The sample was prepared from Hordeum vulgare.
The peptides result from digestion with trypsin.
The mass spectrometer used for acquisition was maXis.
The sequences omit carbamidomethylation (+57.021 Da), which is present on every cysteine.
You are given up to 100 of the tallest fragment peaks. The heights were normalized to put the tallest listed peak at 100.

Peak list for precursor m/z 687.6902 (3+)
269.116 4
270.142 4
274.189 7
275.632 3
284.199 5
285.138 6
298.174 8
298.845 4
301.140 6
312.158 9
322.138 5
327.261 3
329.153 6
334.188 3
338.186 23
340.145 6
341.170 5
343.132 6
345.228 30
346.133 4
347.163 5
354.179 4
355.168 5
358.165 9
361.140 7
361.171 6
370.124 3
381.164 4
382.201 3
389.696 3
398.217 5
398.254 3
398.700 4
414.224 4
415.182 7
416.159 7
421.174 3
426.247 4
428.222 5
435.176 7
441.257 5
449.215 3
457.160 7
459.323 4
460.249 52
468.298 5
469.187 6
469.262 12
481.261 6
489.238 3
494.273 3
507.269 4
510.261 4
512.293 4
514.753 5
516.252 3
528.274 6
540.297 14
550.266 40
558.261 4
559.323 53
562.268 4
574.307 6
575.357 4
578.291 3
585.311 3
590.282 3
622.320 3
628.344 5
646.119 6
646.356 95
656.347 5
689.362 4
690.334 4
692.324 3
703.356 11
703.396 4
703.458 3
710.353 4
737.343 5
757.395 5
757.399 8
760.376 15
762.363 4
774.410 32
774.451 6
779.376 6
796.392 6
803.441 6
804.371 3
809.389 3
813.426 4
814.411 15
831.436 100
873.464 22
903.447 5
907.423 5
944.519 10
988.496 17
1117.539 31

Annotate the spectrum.
274.189 -> y2, 285.138 -> int FH, 345.228 -> y3, 358.165 -> int IDE, 415.182 -> int GIDE, 460.249 -> y4, 469.262 -> b4, 528.274 -> y10-18^2+, 540.297 -> b5, 550.266 -> b10-18^2+, 559.323 -> y5, 628.344 -> y6-18, 646.356 -> y6, 703.356 -> b6, 757.395 -> y7-17, 760.376 -> b7, 774.410 -> y7, 813.426 -> y8-18, 814.411 -> y8-17, 831.436 -> y8, 873.464 -> b8, 944.519 -> y9, 988.496 -> b9, 1117.539 -> b10

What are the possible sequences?
ALFHAYGIDEIGQSVDAVR (very high, 99%)

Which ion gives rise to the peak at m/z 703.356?
m/z 703.356 = b6; the first 6 residues (ALFHAY), charge 1+.

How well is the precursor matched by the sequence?
Using the theoretical m/z of 687.6848, one obtains an error of +7.8 ppm.

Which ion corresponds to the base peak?
The ion at m/z 831.436 is y8, corresponding to the last 8 residues (GQSVDAVR), charge 1+.

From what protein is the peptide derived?
Nucleolar protein 56 (LOC123449455, F2DYC8), residues 14 to 32; it is shared, with other genes numbering 1.